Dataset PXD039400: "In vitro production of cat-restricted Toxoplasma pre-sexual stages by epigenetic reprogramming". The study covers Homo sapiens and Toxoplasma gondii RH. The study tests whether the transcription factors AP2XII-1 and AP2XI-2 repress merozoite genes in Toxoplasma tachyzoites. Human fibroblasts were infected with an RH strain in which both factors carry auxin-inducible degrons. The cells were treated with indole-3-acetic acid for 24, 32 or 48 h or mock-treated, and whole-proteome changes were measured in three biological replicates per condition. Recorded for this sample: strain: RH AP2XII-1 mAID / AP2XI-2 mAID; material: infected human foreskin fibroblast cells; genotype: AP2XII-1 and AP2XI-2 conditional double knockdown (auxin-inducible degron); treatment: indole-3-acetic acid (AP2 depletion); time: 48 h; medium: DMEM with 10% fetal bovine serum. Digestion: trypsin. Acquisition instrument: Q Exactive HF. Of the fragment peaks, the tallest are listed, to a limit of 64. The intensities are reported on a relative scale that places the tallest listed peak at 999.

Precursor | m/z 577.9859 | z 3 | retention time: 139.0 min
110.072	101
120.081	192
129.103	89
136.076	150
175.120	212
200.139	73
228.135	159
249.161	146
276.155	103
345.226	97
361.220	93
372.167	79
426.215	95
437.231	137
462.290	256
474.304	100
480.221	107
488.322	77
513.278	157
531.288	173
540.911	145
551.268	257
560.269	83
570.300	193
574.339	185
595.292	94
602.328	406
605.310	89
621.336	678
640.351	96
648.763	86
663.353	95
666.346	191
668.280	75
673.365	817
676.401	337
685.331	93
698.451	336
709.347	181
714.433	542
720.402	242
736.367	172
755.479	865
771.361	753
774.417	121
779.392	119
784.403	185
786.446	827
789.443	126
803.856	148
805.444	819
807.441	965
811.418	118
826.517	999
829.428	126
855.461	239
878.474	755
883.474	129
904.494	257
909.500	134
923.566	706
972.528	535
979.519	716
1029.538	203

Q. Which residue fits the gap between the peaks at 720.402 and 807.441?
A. Peak-to-peak difference 87.039; matches serine (S), residue mass 87.032.

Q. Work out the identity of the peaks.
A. 175.12 (y1) | 345.23 (y3) | 621.34 (y5) | 720.40 (y6) | 807.44 (y7) | 878.47 (y8) | 979.52 (y9) | 640.35 (b6) | 602.33 (y11-NH3++) | 120.08 (F immonium)

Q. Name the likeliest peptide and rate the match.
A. QAKPSQLTASVFEGLR (0.99)